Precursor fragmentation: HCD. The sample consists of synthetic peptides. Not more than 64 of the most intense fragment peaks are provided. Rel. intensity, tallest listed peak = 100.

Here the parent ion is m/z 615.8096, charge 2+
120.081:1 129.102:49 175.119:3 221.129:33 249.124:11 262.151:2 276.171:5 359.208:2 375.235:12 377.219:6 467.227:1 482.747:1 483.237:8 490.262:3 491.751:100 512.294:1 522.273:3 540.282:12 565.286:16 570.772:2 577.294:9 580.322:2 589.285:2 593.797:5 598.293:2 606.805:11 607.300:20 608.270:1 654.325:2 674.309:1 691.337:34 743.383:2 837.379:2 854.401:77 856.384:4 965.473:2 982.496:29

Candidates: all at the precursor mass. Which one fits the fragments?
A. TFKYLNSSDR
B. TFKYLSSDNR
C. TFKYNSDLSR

The peptide is TFKYNSDLSR (C). Count the b and y ions that match: 9 for A, 9 for B and 15 for C.

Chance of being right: 99%
Fragment assignments:
immonium F 120.081
y1 175.119
a2 221.129
b2 249.124
y2 262.151
internal-FK 276.171
b3-H2O 359.208
y3 375.235
b3 377.219
y8-H2O^2+ 482.747
y8-NH3^2+ 483.237
y4 490.262
y8^2+ 491.751
b4-H2O 522.273
b4 540.282
y9^2+ 565.286
y5 577.294
parent-H2O^2+ 606.805
parent-NH3^2+ 607.300
b5 654.325
y6-NH3 674.309
y6 691.337
y7-NH3 837.379
y7 854.401
b7 856.384
y8-NH3 965.473
y8 982.496